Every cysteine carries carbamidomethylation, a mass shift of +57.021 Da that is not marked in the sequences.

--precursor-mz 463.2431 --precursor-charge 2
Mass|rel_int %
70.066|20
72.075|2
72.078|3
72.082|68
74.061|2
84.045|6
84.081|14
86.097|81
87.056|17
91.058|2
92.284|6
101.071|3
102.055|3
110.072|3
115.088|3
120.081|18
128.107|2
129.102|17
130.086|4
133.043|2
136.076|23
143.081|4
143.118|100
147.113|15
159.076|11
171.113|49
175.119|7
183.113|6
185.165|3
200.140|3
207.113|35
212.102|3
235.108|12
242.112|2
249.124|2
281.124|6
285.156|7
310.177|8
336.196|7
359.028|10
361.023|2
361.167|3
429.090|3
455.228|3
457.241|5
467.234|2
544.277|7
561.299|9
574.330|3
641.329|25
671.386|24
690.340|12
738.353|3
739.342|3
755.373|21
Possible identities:
- AVNPSFYK - 0.99
Chemical formula: C44H64N10O12
Precursor mass error: +1.2 ppm
Residues the ladder does not order: A1-V2
Peak labels: {"147.113": "y1", "310.177": "y2", "457.241": "y3", "544.277": "y4", "641.329": "y5", "755.373": "y6", "171.113": "b2", "285.156": "b3", "129.102": "y1-H2O", "130.086": "y1-NH3", "738.353": "y6-NH3", "143.118": "a2", "207.113": "int. SF-CO", "212.102": "int. NP", "235.108": "int. SF", "70.066": "imm(P)", "72.082": "imm(V)", "84.081": "imm(K-NH3)", "87.056": "imm(N)", "120.081": "imm(F)", "136.076": "imm(Y)"}

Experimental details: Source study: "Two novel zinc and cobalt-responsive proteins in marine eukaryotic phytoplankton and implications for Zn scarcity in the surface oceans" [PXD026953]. Recorded for this sample: organism: Thalassiosira pseudonana; strain: CCMP1335; material: whole cells; treatment: zinc added (no cobalt); time: log phase; medium: EDTA-buffered trace metal seawater medium. Proteolytic enzyme: trypsin. The mass spectrometer was Q Exactive.